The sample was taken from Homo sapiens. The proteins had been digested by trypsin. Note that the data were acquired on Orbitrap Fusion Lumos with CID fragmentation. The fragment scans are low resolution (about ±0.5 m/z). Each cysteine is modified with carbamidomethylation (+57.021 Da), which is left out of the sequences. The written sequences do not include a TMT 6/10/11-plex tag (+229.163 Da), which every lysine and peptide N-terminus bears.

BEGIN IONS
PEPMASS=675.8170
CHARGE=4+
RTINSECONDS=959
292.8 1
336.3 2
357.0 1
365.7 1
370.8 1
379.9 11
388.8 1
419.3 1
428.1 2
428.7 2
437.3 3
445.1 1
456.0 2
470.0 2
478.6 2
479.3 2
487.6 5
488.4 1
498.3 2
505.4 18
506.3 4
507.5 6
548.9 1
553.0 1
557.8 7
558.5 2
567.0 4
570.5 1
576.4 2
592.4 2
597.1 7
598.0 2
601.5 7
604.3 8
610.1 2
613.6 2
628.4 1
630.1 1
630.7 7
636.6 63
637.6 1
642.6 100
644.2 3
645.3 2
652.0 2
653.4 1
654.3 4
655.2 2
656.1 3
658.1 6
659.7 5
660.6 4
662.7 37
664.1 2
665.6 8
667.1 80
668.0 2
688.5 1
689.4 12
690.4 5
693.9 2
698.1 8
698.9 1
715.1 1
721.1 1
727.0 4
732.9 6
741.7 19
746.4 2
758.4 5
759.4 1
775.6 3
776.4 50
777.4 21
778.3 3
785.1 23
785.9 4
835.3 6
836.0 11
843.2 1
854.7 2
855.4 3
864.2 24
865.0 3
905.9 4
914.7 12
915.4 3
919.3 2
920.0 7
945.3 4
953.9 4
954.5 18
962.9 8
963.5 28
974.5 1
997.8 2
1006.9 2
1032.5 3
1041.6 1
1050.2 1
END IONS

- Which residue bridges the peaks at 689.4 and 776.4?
  Gap: 87.0 | Match: serine (S) | Residue mass: 87.0

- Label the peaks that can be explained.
  505.4: b3 | 506.3: b3 isotope | 604.3: y5 | 642.6: y19+++ | 665.6: y20-H2O+++ | 689.4: b5 | 690.4: b5 isotope | 741.7: y14++ | 758.4: b6-H2O | 759.4: b6-H2O isotope | 776.4: b6 | 777.4: b6 isotope | 785.1: y15++ | 864.2: y17++ | 914.7: y18++

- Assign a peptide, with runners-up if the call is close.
  SSTPSSPTGTSSSDSGGHHIGWGER, probability 0.99